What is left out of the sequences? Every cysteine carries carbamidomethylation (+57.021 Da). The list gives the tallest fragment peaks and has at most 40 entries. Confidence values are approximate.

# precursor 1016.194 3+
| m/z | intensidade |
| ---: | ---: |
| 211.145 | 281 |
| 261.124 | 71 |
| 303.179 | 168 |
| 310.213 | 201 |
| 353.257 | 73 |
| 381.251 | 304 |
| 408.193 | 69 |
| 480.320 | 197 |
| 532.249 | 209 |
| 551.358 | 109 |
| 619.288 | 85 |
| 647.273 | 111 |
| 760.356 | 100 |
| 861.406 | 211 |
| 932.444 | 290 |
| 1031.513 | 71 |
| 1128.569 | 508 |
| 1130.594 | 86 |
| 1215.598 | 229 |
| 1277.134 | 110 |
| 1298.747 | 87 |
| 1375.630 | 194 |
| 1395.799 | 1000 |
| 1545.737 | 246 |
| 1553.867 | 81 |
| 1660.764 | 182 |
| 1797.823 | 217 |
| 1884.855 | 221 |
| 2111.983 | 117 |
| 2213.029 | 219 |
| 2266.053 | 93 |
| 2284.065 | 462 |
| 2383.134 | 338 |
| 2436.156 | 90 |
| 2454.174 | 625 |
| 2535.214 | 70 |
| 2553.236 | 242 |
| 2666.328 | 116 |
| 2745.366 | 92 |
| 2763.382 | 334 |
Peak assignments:
| m/z | ion |
|---|---|
| 303.179 | y(3) +AGR |
| 532.249 | y(5) +ND |
| 647.273 | y(6) +D |
| 760.356 | y(7) +L |
| 861.406 | y(8) +T |
| 932.444 | y(9) +A |
| 1031.513 | y(10) +V |
| 1128.569 | y(11) +P |
| 1215.598 | y(12) +S |
| 1375.630 | y(13) +C |
| 1545.737 | y(15) +GL |
| 1660.764 | y(16) +D |
| 1797.823 | y(17) +H |
| 1884.855 | y(18) +S |
| 2111.983 | y(20) +NL |
| 2213.029 | y(21) +T |
| 2284.065 | y(22) +A |
| 2383.134 | y(23) +V |
| 2454.174 | y(24) +A |
| 2553.236 | y(25) +V |
| 1277.134 | y(25)²⁺ |
| 2666.328 | y(26) +L |
| 2763.382 | y(27) +P |
| 381.251 | b(4) |
| 2266.053 | y(22)-H2O |
| 2436.156 | y(24)-H2O |
| 2535.214 | y(25)-H2O |
| 2745.366 | y(27)-H2O |
| 353.257 | a(4) |
| 211.145 | int(LP) |
| 310.213 | int(PLV) |
| 480.320 | int(PLVAV) |
| 551.358 | int(PLVAVA) |
First choice: IGLPLVAVATNLSHDGLCSPVATLDNDAGR
Estimated confidence: almost certain, 99%
Also possible: none
Modifications: only the fixed ones
Molecular formula: C130H216N38O44S
From protein: Glycerol-1-phosphate dehydrogenase (NAD(P)+) (egsA, A0ABY3YUK8)
Taxon: Streptomyces rimosus
Precursor neutral mass: 3045.560 Da
Order taken from the database: I1-L3, N11-L12, G16-L17, N26-D27, A28-R30

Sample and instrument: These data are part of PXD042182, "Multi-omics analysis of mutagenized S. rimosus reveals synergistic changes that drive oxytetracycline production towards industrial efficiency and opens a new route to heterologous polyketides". Sample species: Streptomyces rimosus subsp. rimosus. Glass-bead lysis in ammonium bicarbonate, trifluoroethanol, DTT/iodoacetamide, trypsin digestion, SepPak cleanup; nanoLC C18 67 min gradient on Q Exactive Plus, data-dependent top 10 HCD; MaxQuant label-free quantification. Conditions of this sample: material: cells. Digested with trypsin. Fragments with a clear isotope pattern were recalculated as singly charged ions.